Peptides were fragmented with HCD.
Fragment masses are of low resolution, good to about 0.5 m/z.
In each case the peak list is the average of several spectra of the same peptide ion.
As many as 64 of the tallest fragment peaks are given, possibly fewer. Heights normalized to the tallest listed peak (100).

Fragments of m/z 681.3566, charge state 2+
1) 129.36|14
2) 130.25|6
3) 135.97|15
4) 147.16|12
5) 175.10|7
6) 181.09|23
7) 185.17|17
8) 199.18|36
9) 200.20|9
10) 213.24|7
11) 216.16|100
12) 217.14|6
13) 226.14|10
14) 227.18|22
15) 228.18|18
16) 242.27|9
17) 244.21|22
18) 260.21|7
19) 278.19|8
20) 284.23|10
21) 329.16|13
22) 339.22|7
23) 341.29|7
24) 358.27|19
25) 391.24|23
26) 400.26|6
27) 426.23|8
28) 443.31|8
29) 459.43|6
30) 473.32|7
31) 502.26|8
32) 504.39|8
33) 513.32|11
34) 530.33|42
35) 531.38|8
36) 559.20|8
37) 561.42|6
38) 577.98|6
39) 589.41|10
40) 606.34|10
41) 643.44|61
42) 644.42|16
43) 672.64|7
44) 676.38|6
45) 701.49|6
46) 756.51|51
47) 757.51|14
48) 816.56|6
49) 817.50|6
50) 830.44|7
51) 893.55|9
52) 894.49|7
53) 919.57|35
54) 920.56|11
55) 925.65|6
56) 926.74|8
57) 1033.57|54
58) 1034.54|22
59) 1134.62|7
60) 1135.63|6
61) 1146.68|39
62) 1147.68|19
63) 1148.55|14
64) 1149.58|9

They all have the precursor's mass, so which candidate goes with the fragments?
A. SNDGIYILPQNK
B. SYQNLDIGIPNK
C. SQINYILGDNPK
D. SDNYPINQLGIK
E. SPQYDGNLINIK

Answer: C

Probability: 99%
Ions assigned: 216.16 (b2) | 643.44 (y6) | 1033.57 (y9) | 756.51 (y7) | 530.33 (y5) | 1146.68 (y10) | 199.18 (b2-NH3) | 919.57 (y8) | 227.18 (y2-NH3) | 244.21 (y2) | 1034.54 (y9 M+1) | 1147.68 (y10 M+1) | 358.27 (y3) | 644.42 (y6 M+1) | 757.51 (y7 M+1) | 329.16 (b3) | 147.16 (y1) | 920.56 (y8 M+1) | 513.32 (y5-NH3) | 226.14 (y2-H2O) | 589.41 (b5-NH3) | 606.34 (b5) | 443.31 (b4) | 531.38 (y5 M+1) | 426.23 (b4-NH3) | 672.64 (precursor-H2O(2+)) | 341.29 (y3-NH3) | 473.32 (y4) | 701.49 (b6-H2O)